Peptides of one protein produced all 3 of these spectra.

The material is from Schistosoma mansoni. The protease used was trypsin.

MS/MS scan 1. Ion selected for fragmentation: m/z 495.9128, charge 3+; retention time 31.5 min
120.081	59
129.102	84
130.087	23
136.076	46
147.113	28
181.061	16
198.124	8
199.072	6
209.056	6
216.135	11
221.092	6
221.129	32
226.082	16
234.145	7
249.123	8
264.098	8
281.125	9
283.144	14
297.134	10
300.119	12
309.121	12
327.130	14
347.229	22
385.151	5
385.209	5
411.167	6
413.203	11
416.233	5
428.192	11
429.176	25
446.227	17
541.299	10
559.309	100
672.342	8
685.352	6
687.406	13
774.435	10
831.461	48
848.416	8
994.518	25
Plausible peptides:
- ENTFYGSKPDSLK	firm
Explained peaks: y1 (147.11); y3 (347.23); y5 (559.31); y6 (687.41); y7 (774.44); y8 (831.46); y8(2+) (416.23); y9 (994.52); y1-H2O (129.10); y1-NH3 (130.09); y5-H2O (541.30); b2-H2O (226.08); b3-H2O (327.13); internal-SK-H2O (198.12); internal-SK (216.14); internal-YG (221.09); internal-TF-CO (221.13); internal-TF (249.12); internal-PDS (300.12); internal-PDSL (413.20); imm(F) (120.08); imm(Y) (136.08)

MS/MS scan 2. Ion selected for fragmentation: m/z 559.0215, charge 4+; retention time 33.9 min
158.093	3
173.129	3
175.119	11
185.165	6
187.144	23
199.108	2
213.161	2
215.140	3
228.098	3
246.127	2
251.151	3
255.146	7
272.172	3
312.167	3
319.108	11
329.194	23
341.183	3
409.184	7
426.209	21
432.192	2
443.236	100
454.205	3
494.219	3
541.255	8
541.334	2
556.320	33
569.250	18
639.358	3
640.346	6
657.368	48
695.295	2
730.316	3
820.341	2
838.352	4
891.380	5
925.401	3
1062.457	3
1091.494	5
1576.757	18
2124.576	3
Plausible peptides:
- SAC[Carbamidomethyl]IHPC[Carbamidomethyl]VHAEGSAVTINGPR	firm
Explained peaks: y1 (175.12); y2 (272.17); y3 (329.19); y4 (443.24); y5 (556.32); y6 (657.37); b3 (319.11); b4 (432.19); b5 (569.25); b8 (925.40); b9 (1062.46); y1-NH3 (158.09); y2-NH3 (255.15); y3-NH3 (312.17); y4-NH3 (426.21); y6-H2O (639.36); y6-NH3 (640.35); b14-H2O(2+) (730.32); a5 (541.26); internal-TI-CO (187.14); internal-TI (215.14); internal-IH (251.15); internal-HPC[Carbamidomethyl]V (494.22)

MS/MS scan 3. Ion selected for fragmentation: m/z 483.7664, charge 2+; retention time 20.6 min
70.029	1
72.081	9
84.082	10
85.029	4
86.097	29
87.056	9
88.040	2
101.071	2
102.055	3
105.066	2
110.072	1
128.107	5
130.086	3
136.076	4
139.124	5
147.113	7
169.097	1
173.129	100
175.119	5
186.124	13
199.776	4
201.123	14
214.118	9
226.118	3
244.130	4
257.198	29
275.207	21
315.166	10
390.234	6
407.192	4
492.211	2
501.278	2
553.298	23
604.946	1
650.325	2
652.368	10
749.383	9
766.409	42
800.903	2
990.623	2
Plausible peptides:
- SINVYDKK	firm
Explained peaks: y1 (147.11); y2 (275.21); y3 (390.23); y4 (553.30); y5 (652.37); y6 (766.41); b2 (201.12); b3 (315.17); y1-NH3 (130.09); y2-H2O (257.20); y6-NH3 (749.38); a2 (173.13); internal-NV-CO (186.12); internal-NV (214.12); internal-DK (244.13); internal-YDK (407.19); internal-NVYD (492.21); imm(V) (72.08); imm(K-NH3) (84.08); imm(L/I) (86.10); imm(N) (87.06); imm(D) (88.04); imm(Y) (136.08)

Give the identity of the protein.
S-methyl-5'-thioadenosine phosphorylase (I0B503).

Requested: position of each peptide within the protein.
ENTFYGSKPDSLK (115-127), SINVYDKK (154-161), SACIHPCVHAEGSAVTINGPR (166-186).

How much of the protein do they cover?
42 out of 299 residues (14%).